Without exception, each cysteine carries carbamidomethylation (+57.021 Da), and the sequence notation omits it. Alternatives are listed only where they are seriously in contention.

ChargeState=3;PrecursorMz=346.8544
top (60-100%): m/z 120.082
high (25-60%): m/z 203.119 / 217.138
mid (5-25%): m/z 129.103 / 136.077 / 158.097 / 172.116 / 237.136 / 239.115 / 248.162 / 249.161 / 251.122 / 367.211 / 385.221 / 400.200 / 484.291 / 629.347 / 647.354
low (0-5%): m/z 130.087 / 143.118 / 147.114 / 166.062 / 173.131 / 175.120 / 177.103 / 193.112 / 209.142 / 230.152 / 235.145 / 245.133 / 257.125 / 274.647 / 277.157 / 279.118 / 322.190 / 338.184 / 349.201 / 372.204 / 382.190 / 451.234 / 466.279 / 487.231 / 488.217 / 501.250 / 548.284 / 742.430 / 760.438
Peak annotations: [(147.114, "y1"), (248.162, "y2"), (385.221, "y3"), (193.112, "y3^2"), (484.291, "y4"), (647.354, "y5"), (760.438, "y6"), (279.118, "b2"), (129.103, "y1-H2O"), (130.087, "y1-NH3"), (230.152, "y2-H2O"), (367.211, "y3-H2O"), (466.279, "y4-H2O"), (629.347, "y5-H2O"), (742.430, "y6-H2O"), (251.122, "a2"), (209.142, "internal VH-CO"), (217.138, "internal MI-CO"), (237.136, "internal VH"), (239.115, "internal HT"), (245.133, "internal MI"), (249.161, "internal IY-CO"), (277.157, "internal IY"), (338.184, "internal VHT"), (400.200, "internal YVH"), (501.250, "internal YVHT"), (120.082, "immonium F"), (136.077, "immonium Y")]
Call: FMIYVHTK, probability 0.99
PTMs: none
Chemical formula: C50H75N11O11S
Calculated mass: 1037.5368 Da
Precursor error: +4.4 ppm
Matched intensity: 76%
Neutral mass: 1037.541 Da
Stretches of unproven order: F1-M2

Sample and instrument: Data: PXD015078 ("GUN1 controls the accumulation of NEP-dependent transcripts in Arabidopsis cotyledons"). Species: Arabidopsis thaliana. Experimental condition: strain: Col-0; genotype: wild type; material: seedlings (cotyledons); treatment: none (no lincomycin); time: 6 days after sowing; extract: soluble protein fraction. Enzymatic digestion was performed using trypsin. Note that the instrument was Q Exactive.